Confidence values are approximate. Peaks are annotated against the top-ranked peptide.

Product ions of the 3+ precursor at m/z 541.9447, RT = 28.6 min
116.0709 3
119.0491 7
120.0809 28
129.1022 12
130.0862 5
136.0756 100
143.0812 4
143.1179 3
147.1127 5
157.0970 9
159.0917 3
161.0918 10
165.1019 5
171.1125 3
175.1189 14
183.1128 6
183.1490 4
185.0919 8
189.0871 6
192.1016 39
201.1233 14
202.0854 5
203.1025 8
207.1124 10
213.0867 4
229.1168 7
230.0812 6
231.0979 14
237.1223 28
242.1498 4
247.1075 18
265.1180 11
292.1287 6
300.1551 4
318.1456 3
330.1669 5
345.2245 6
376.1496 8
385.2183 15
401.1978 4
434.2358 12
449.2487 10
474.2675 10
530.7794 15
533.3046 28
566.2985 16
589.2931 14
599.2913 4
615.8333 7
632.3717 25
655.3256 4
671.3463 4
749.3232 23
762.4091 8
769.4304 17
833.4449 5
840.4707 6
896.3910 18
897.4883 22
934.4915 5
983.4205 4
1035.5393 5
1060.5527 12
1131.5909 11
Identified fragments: 136.0756 [imm(Y)], 143.1179 [internal VA-CO], 165.1019 [y3-H2O++], 171.1125 [internal VA], 175.1189 [y1], 201.1233 [internal EV-CO], 203.1025 [internal TE-CO], 213.0867 [internal TE-H2O], 229.1168 [internal EV], 231.0979 [internal TE], 237.1223 [a2], 247.1075 [b2-H2O], 265.1180 [b2], 292.1287 [internal AYG], 300.1551 [internal EVA], 330.1669 [internal TEV], 376.1496 [b3-H2O], 385.2183 [y7++], 434.2358 [y4], 449.2487 [y9++], 530.7794 [y10++], 533.3046 [y5], 566.2985 [y11++], 615.8333 [y12++], 632.3717 [y6], 671.3463 [y13-H2O++], 769.4304 [y7], 840.4707 [y8], 897.4883 [y9], 1060.5527 [y10], 1131.5909 [y11]
Leading candidate: YTEVAYGAHVVSTAR
Probability correct: 99%
PTMs: none
Chemical formula: C72H110N20O23
Monoisotopic mass: 1622.8053 Da
Matched intensity: 61%
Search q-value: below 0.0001
Measured neutral mass: 1622.812 Da
Looks chimeric with: TSFC[Carbamidomethyl]DEGLR, 2+, precursor 542.74. Ions: 189.0871 [b2], 345.2245 [y3], 474.2675 [y4], 589.2931 [y5], 749.3232 [y6], 896.3910 [y7], 983.4205 [y8]

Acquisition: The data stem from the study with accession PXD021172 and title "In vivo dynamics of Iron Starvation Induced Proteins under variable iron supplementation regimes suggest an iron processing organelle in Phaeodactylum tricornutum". The sample comes from Phaeodactylum tricornutum. Recorded for this sample: material: cells. Proteolysis was carried out with trypsin. MS instrument: Q Exactive Plus.